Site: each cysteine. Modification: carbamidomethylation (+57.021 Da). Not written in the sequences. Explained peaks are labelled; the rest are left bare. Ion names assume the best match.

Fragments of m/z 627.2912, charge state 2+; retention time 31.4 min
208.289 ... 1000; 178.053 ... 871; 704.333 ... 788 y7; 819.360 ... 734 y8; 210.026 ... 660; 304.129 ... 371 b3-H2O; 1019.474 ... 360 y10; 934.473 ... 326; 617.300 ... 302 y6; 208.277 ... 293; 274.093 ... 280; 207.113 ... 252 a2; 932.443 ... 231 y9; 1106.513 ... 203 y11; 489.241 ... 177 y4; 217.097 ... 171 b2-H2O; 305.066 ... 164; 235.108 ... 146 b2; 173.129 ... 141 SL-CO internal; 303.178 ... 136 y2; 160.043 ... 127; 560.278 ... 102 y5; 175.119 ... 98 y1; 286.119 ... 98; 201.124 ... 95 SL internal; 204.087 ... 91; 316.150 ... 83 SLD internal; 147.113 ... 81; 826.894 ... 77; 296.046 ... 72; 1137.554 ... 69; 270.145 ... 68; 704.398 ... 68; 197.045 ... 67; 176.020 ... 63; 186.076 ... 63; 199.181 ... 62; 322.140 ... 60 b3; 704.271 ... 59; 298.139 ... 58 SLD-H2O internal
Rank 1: FSSLDSGAGEQR (99%)
Modified residues: none; Elemental formula: C51H80N16O21; Theoretical neutral mass: 1252.5684 Da; Explained intensity: 49%; Cleavages seen: 10 of 11; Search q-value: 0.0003; Taxon: Mus musculus; Precursor neutral mass: 1252.568 Da; Specificity: one end was not made by the enzyme

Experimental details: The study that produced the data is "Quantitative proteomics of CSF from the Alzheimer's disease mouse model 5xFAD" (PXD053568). Species: Mus musculus. The sample: material: cerebrospinal fluid. Digested with trypsin. Acquisition details: instrument Q Exactive HF, fragmentation HCD.